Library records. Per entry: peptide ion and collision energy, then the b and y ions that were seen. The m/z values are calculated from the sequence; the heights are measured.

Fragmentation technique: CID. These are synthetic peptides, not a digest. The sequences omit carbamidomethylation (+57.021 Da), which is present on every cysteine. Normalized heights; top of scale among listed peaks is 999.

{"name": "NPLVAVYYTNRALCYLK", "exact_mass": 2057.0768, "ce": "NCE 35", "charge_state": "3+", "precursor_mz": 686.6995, "peak_list": {"212.1030": [21, "b2"], "212.1337": [21, "y3^2+"], "260.1969": [2, "y2"], "292.1490": [5, "y4^2+"], "325.1870": [111, "b3"], "384.2097": [3, "y6^2+"], "423.2602": [4, "y3"], "424.2554": [80, "b4"], "462.2602": [8, "y7^2+"], "495.2926": [39, "b5"], "519.2817": [24, "y8^2+"], "569.8055": [14, "y9^2+"], "583.2908": [17, "y4"], "594.3610": [30, "b6"], "646.3433": [23, "b11^2+"], "651.3372": [39, "y10^2+"], "681.8619": [3, "b12^2+"], "696.3749": [9, "y5"], "732.8688": [200, "y11^2+"], "757.4243": [13, "b7"], "767.4120": [13, "y6"], "818.4193": [999, "b14^2+"], "899.9509": [6, "b15^2+"], "920.4876": [12, "b8"], "923.9979": [79, "y15^2+"], "956.4929": [6, "b16^2+"], "972.5242": [17, "y16^2+"], "1021.5353": [3, "b9"], "1037.5560": [1, "y8"], "1135.5782": [1, "b10"], "1138.6038": [2, "y9"], "1291.6793": [2, "b11"], "1362.7164": [1, "b12"], "1475.8005": [1, "b13"]}}

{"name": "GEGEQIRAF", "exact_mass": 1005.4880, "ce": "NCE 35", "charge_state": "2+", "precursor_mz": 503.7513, "peak_list": {"166.0863": [186, "y1"], "187.0713": [322, "b2"], "237.1234": [213, "y2"], "244.0928": [71, "b3"], "317.6872": [66, "y5^2+"], "373.1354": [175, "b4"], "382.2085": [15, "y6^2+"], "385.6932": [33, "b7^2+"], "393.2245": [999, "y3"], "410.7192": [291, "y7^2+"], "421.2118": [201, "b8^2+"], "475.2405": [39, "y8^2+"], "506.3085": [11, "y4"], "614.2780": [357, "b6"], "634.3671": [586, "y5"], "763.4097": [66, "y6"], "770.3792": [343, "b7"], "820.4312": [552, "y7"], "841.4163": [276, "b8"]}}

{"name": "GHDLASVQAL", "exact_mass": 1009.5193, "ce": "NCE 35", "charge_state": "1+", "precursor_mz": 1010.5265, "peak_list": {"310.1146": [23, "b3"], "331.1976": [9, "y3"], "423.1987": [41, "b4"], "430.2660": [4, "y4"], "494.2358": [187, "b5"], "517.2980": [10, "y5"], "581.2678": [148, "b6"], "588.3351": [18, "y6"], "680.3362": [613, "b7"], "701.4192": [33, "y7"], "808.3948": [591, "b8"], "816.4462": [20, "y8"], "879.4319": [999, "b9"], "953.5051": [6, "y9"]}}

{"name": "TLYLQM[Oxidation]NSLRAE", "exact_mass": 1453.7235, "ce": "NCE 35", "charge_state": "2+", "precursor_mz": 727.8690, "peak_list": {"215.1390": [24, "b2"], "219.0975": [21, "y2"], "345.1825": [1, "y6^2+"], "375.1987": [284, "y3"], "378.2024": [156, "b3"], "418.7002": [5, "y7^2+"], "482.7295": [55, "y8^2+"], "488.2827": [108, "y4"], "491.2864": [64, "b4"], "539.2715": [51, "y9^2+"], "575.3148": [96, "y5"], "618.8239": [999, "b10^2+"], "619.3450": [999, "b5"], "620.8032": [788, "y10^2+"], "654.3425": [591, "b11^2+"], "677.3452": [14, "y11^2+"], "689.3577": [140, "y6"], "766.3804": [38, "b6"], "836.3931": [223, "y7"], "880.4233": [42, "b7"], "964.4517": [308, "y8"], "967.4553": [49, "b8"], "1077.5358": [219, "y9"], "1080.5394": [110, "b9"], "1236.6405": [89, "b10"], "1240.5990": [141, "y10"], "1307.6776": [8, "b11"]}}

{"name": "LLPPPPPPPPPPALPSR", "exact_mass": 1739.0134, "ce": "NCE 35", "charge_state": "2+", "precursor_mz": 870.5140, "peak_list": {"262.1510": [1, "y2"], "324.2282": [1, "b3"], "359.2037": [1, "y3"], "421.2809": [1, "b4"], "466.2716": [1, "y9^2+"], "472.2878": [1, "y4"], "518.3337": [1, "b5"], "543.3250": [1, "y5"], "563.3244": [6, "y11^2+"], "611.8508": [3, "y12^2+"], "615.3865": [3, "b6"], "640.3777": [1, "y6"], "660.3771": [146, "y13^2+"], "708.9036": [12, "y14^2+"], "712.4392": [1, "b7"], "737.4304": [1, "y7"], "757.4299": [999, "y15^2+"], "809.4920": [1, "b8"], "813.9719": [4, "y16^2+"], "834.4832": [2, "y8"], "906.5447": [1, "b9"], "931.5359": [1, "y9"], "1003.5975": [1, "b10"], "1028.5887": [1, "y10"], "1100.6503": [1, "b11"], "1125.6415": [2, "y11"], "1197.7030": [1, "b12"], "1222.6942": [2, "y12"], "1268.7401": [1, "b13"], "1319.7471": [2, "y13"], "1381.8242": [1, "b14"], "1416.7998": [1, "y14"], "1478.8770": [1, "b15"], "1513.8525": [1, "y15"], "1565.9091": [1, "b16"]}}

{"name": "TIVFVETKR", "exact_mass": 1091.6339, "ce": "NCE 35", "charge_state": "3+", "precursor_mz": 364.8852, "peak_list": {"152.1106": [1, "y2^2+"], "175.1190": [3, "y1"], "202.6344": [7, "y3^2+"], "215.1390": [108, "b2"], "267.1557": [1, "y4^2+"], "303.2139": [1, "y2"], "314.2074": [7, "b3"], "316.6899": [7, "y5^2+"], "390.2242": [53, "y6^2+"], "404.2616": [2, "y3"], "439.7584": [999, "y7^2+"], "461.2758": [1, "b4"], "496.3004": [17, "y8^2+"], "533.3042": [3, "y4"], "560.3442": [1, "b5"], "632.3726": [4, "y5"], "689.3868": [1, "b6"], "779.4410": [1, "y6"]}}

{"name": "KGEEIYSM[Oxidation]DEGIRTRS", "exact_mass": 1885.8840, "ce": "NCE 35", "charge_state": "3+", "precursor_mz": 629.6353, "peak_list": {"182.1030": [1, "y3^2+"], "186.1237": [5, "b2"], "260.1535": [18, "y4^2+"], "262.1510": [8, "y2"], "279.1501": [1, "b5^2+"], "315.1663": [14, "b3"], "345.2063": [138, "y6^2+"], "363.1987": [19, "y3"], "404.1978": [1, "b7^2+"], "409.7276": [709, "y7^2+"], "444.2089": [24, "b4"], "467.2411": [22, "y8^2+"], "519.2997": [5, "y4"], "535.2289": [8, "b9^2+"], "540.7587": [37, "y9^2+"], "557.2930": [55, "b5"], "584.2748": [73, "y10^2+"], "599.7502": [21, "b10^2+"], "632.3839": [1, "y5"], "665.8065": [268, "y11^2+"], "684.8030": [4, "b12^2+"], "689.4053": [19, "y6"], "720.3563": [36, "b6"], "722.3484": [227, "y12^2+"], "762.8536": [15, "b13^2+"], "786.8698": [153, "y13^2+"], "807.3883": [16, "b7"], "813.3774": [26, "b14^2+"], "818.4479": [55, "y7"], "851.3911": [142, "y14^2+"], "879.9018": [999, "y15^2+"], "891.4280": [18, "b15^2+"], "933.4749": [5, "y8"], "954.4237": [5, "b8"], "1069.4507": [126, "b9"], "1080.5103": [1, "y9"], "1167.5422": [1, "y10"], "1198.4933": [17, "b10"], "1255.5148": [1, "b11"], "1330.6056": [2, "y11"], "1368.5988": [1, "b12"]}}

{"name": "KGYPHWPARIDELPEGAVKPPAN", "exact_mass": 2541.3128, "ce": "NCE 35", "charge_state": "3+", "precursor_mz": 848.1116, "peak_list": {"263.6528": [1, "y5^2+"], "292.1530": [1, "b5^2+"], "301.1506": [35, "y3"], "313.1870": [3, "y6^2+"], "349.1870": [49, "b3"], "377.2163": [5, "y8^2+"], "385.1927": [2, "b6^2+"], "398.2034": [460, "y4"], "446.2398": [11, "b4"], "469.2376": [4, "b8^2+"], "490.2640": [112, "y10^2+"], "526.2984": [79, "y5"], "546.8060": [9, "y11^2+"], "547.2881": [33, "b9^2+"], "583.2987": [76, "b5"], "603.8302": [12, "b10^2+"], "611.3273": [10, "y12^2+"], "625.3668": [46, "y6"], "661.3436": [391, "b11^2+"], "668.8408": [6, "y13^2+"], "696.4039": [53, "y7"], "725.8649": [249, "b12^2+"], "753.4254": [138, "y8"], "769.3780": [229, "b6"], "782.4070": [892, "b13^2+"], "803.4334": [26, "y15^2+"], "830.9333": [141, "b14^2+"], "838.9520": [47, "y16^2+"], "866.4308": [29, "b7"], "882.4680": [37, "y9"], "887.4783": [329, "y17^2+"], "895.4547": [252, "b15^2+"], "923.9654": [67, "b16^2+"], "937.4679": [21, "b8"], "959.4839": [329, "b17^2+"], "979.5208": [332, "y10"], "980.5180": [295, "y18^2+"], "1009.0181": [831, "b18^2+"], "1049.0475": [53, "y19^2+"], "1073.0657": [999, "b19^2+"], "1092.6047": [56, "y11"], "1093.5690": [46, "b9"], "1097.5739": [251, "y20^2+"], "1121.5920": [79, "b20^2+"], "1179.1055": [22, "y21^2+"], "1205.6370": [111, "b22^2+"], "1206.6531": [50, "b10"], "1207.6162": [58, "y22^2+"], "1221.6473": [93, "y12"], "1321.6801": [38, "b11"], "1336.6743": [8, "y13"], "1449.7584": [5, "y14"], "1450.7227": [21, "b12"], "1563.8066": [123, "b13"], "1605.8595": [1, "y15"], "1676.8966": [1, "y16"], "1773.9493": [2, "y17"], "1789.9020": [4, "b15"], "1846.9235": [1, "b16"], "1917.9606": [1, "b17"], "1960.0287": [1, "y18"]}}

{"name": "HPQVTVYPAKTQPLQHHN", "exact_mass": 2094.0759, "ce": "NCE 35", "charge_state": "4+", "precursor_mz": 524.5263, "peak_list": {"179.0839": [1, "y4^3+"], "182.0924": [1, "b3^2+"], "204.0929": [3, "y3^2+"], "235.1190": [43, "b2"], "249.1295": [5, "y6^3+"], "268.1222": [6, "y4^2+"], "270.1197": [29, "y2"], "282.1505": [40, "b5^2+"], "325.4983": [10, "y8^3+"], "331.6847": [22, "b6^2+"], "363.1775": [16, "b3"], "368.1966": [11, "y9^3+"], "373.1906": [50, "y6^2+"], "374.5416": [3, "b10^3+"], "407.1786": [38, "y3"], "408.2242": [22, "b11^3+"], "413.2163": [46, "b7^2+"], "424.2266": [523, "y11^3+"], "461.7427": [5, "b8^2+"], "462.2459": [58, "b4"], "483.2613": [19, "b13^3+"], "487.7438": [73, "y8^2+"], "497.2613": [33, "b9^2+"], "511.6038": [105, "y13^3+"], "535.2372": [56, "y4"], "545.2864": [89, "y14^3+"], "551.7913": [27, "y9^2+"], "561.3087": [13, "b10^2+"], "563.2936": [63, "b5"], "563.6422": [63, "b15^3+"], "578.3091": [43, "y15^3+"], "587.3098": [130, "y10^2+"], "611.8326": [22, "b11^2+"], "620.9954": [47, "y16^3+"], "635.8362": [999, "y11^2+"], "648.3212": [22, "y5"], "653.3463": [118, "y17^3+"], "662.3621": [524, "b6"], "675.8619": [69, "b12^2+"], "717.3679": [415, "y12^2+"], "724.3882": [6, "b13^2+"], "745.3740": [56, "y6"], "766.9020": [118, "y13^2+"], "780.9303": [9, "b14^2+"], "817.4259": [35, "y14^2+"], "825.4254": [108, "b7"], "844.9596": [8, "b15^2+"], "866.9601": [24, "y15^2+"], "873.4326": [4, "y7"], "913.4890": [3, "b16^2+"], "922.4781": [1, "b8"], "974.4802": [14, "y8"], "982.0185": [1, "b17^2+"], "993.5153": [3, "b9"], "1102.5752": [1, "y9"]}}

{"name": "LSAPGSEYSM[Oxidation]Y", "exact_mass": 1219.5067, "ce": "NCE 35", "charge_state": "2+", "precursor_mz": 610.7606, "peak_list": {"182.0812": [125, "y1"], "201.1234": [14, "b2"], "272.1605": [92, "b3"], "329.1166": [113, "y2"], "369.2133": [19, "b4"], "416.1486": [271, "y3"], "426.2347": [47, "b5"], "513.2667": [221, "b6"], "579.2119": [736, "y4"], "642.3093": [395, "b7"], "708.2545": [297, "y5"], "795.2866": [96, "y6"], "805.3727": [272, "b8"], "852.3080": [26, "y7"], "892.4047": [92, "b9"], "949.3608": [999, "y8"], "1020.3979": [18, "y9"], "1039.4401": [349, "b10"], "1107.4299": [1, "y10"]}}

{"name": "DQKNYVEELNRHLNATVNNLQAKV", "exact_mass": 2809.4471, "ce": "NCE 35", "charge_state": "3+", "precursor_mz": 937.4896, "peak_list": {"317.2183": [41, "y3"], "325.1506": [9, "b5^2+"], "336.7056": [7, "y6^2+"], "372.1878": [24, "b3"], "439.2061": [6, "b7^2+"], "443.2613": [10, "y8^2+"], "445.2769": [34, "y4"], "486.2307": [46, "b4"], "529.3036": [4, "y10^2+"], "558.3610": [45, "y5"], "560.2695": [9, "b9^2+"], "586.3251": [8, "y11^2+"], "617.2910": [15, "b10^2+"], "642.8671": [33, "y12^2+"], "649.2940": [59, "b5"], "672.4039": [39, "y6"], "695.3415": [32, "b11^2+"], "711.3966": [54, "y13^2+"], "748.3624": [62, "b6"], "763.8710": [112, "b12^2+"], "786.4468": [120, "y7"], "789.4471": [201, "y14^2+"], "820.4130": [564, "b13^2+"], "846.4686": [88, "y15^2+"], "877.4050": [236, "b7"], "877.4344": [236, "b14^2+"], "885.5153": [91, "y8"], "903.0107": [104, "y16^2+"], "912.9530": [231, "b15^2+"], "963.4769": [84, "b16^2+"], "967.5320": [200, "y17^2+"], "986.5629": [138, "y9"], "1006.4476": [67, "b8"], "1013.0110": [241, "b17^2+"], "1032.0532": [370, "y18^2+"], "1057.6000": [113, "y10"], "1070.0325": [179, "b18^2+"], "1081.5874": [461, "y19^2+"], "1119.5317": [34, "b9"], "1127.0540": [158, "b19^2+"], "1163.1191": [562, "y20^2+"], "1171.6429": [287, "y11"], "1183.5961": [389, "b20^2+"], "1220.1406": [999, "y21^2+"], "1233.5746": [44, "b10"], "1247.6252": [671, "b21^2+"], "1283.1438": [728, "b22^2+"], "1284.1881": [460, "y22^2+"], "1284.7271": [460, "y12"], "1347.1913": [12, "b23^2+"], "1389.6757": [29, "b11"], "1421.7859": [33, "y13"], "1526.7346": [9, "b12"], "1577.8871": [5, "y14"], "1639.8187": [11, "b13"], "1691.9299": [5, "y15"], "1753.8616": [1, "b14"], "1805.0140": [1, "y16"], "1824.8987": [3, "b15"], "1934.0566": [1, "y17"]}}

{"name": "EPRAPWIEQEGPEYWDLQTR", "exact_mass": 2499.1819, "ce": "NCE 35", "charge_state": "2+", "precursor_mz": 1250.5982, "peak_list": {"383.2037": [1, "b3"], "404.2252": [1, "y3"], "454.2408": [1, "b4"], "517.3093": [90, "y4"], "632.3362": [5, "y5"], "737.3729": [1, "b6"], "760.3624": [1, "b13^2+"], "818.4155": [4, "y6"], "850.4570": [14, "b7"], "979.4996": [13, "b8"], "981.4789": [39, "y7"], "1023.9814": [2, "y16^2+"], "1048.9893": [2, "b17^2+"], "1059.5000": [1, "y17^2+"], "1107.5582": [22, "b9"], "1110.5215": [2, "y8"], "1137.5505": [105, "y18^2+"], "1163.5424": [2, "b19^2+"], "1186.0769": [999, "y19^2+"], "1207.5742": [8, "y9"], "1236.6007": [5, "b10"], "1264.5957": [70, "y10"], "1293.6222": [4, "b11"], "1390.6750": [9, "b12"], "1393.6383": [5, "y11"], "1519.7175": [11, "b13"], "1521.6969": [25, "y12"], "1650.7395": [7, "y13"], "1682.7809": [1, "b14"], "1763.8235": [3, "y14"], "1868.8602": [2, "b15"], "1949.9028": [1, "y15"], "1983.8872": [31, "b16"]}}